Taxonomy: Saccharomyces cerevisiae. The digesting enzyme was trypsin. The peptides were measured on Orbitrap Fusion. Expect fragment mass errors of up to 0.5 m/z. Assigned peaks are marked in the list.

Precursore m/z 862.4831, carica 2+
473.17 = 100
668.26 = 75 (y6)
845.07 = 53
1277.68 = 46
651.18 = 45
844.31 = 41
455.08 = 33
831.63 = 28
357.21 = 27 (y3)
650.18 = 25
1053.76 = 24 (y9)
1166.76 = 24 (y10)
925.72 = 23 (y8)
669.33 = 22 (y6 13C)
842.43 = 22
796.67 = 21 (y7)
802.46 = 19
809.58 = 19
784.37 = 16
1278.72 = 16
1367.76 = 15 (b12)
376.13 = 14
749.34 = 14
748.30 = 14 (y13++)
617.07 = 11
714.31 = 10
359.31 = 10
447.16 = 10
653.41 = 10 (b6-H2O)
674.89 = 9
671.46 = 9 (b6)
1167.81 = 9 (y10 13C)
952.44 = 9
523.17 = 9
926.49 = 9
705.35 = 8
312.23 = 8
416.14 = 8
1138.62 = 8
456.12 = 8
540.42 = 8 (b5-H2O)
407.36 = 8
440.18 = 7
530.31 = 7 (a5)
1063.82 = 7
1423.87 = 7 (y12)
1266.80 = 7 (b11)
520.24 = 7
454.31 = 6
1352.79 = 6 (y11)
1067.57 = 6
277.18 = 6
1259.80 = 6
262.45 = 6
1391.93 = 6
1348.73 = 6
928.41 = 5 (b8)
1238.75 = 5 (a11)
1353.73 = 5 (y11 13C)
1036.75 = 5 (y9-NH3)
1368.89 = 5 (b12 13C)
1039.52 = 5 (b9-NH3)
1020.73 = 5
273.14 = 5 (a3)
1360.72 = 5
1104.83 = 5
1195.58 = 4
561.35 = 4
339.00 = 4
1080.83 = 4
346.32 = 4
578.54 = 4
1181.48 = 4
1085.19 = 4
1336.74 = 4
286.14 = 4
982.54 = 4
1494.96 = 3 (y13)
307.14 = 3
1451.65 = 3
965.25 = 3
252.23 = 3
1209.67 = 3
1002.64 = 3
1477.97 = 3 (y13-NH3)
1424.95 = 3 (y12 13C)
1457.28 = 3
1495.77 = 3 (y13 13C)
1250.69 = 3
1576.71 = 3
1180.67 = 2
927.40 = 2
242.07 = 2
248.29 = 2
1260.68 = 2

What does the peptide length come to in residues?
The peptide has 15 residues.

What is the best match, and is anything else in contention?
TQAAE(+57.02)LQEKPLTPLK (fairly confident, 90%)